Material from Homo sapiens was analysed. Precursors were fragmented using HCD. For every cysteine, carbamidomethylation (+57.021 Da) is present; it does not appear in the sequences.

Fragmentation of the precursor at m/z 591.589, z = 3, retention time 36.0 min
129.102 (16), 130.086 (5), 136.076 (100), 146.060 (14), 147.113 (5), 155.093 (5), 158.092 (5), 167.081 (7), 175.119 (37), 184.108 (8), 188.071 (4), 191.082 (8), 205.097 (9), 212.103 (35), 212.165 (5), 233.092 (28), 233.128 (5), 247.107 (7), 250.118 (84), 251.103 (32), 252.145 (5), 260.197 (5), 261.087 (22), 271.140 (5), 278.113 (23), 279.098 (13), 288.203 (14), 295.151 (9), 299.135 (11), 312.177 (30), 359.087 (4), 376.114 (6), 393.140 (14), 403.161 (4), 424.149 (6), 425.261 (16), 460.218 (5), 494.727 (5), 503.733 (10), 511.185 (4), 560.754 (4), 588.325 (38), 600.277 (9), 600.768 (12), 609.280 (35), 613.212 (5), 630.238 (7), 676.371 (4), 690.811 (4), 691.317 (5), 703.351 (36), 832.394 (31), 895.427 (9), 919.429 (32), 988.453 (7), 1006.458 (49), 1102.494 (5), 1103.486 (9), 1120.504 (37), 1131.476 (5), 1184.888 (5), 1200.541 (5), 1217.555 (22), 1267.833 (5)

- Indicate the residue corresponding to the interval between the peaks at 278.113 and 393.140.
  The observed gap, 115.027, agrees with the residue mass of aspartate (D), 115.027.

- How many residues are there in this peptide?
  Its length is 14 residues.

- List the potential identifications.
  {"NYDYPNSSEDYIHR": "confident, 99%"}

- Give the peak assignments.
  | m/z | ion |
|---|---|
| 136.076 | immonium Y |
| 250.118 | a(2) |
| 1006.458 | y(8) |
| 588.325 | y(4) |
| 175.119 | y(1) |
| 1120.504 | y(9) |
| 703.351 | y(5) |
| 609.280 | y(10)++ |
| 212.103 | int(PN) |
| 919.429 | y(7) |
| 251.103 | int(YD-CO) |
| 832.394 | y(6) |
| 312.177 | y(2) |
| 278.113 | b(2) |
| 261.087 | b(2)-NH3 |
| 1217.555 | y(10) |
| 425.261 | y(3) |
| 393.140 | b(3) |
| 279.098 | int(YD) |
| 600.768 | y(10)-NH3++ |
| 299.135 | int(PNS) |
| 503.733 | y(8)++ |
| 600.277 | y(10)-H2O++ |
| 295.151 | y(2)-NH3 |
| 184.108 | int(PN-CO) |
| 988.453 | y(8)-H2O |
| 630.238 | int(PNSSED) |
| 376.114 | b(3)-NH3 |
| 1102.494 | y(9)-H2O |
| 494.727 | y(8)-H2O++ |
| 158.092 | y(1)-NH3 |
| 691.317 | y(11)++ 13C |
| 460.218 | y(7)++ |
| 560.754 | y(9)++ |
| 690.811 | y(11)++ |

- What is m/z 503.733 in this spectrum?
  The ion at m/z 503.733 is y(8)++, corresponding to the last 8 residues (SSEDYIHR), charge 2+.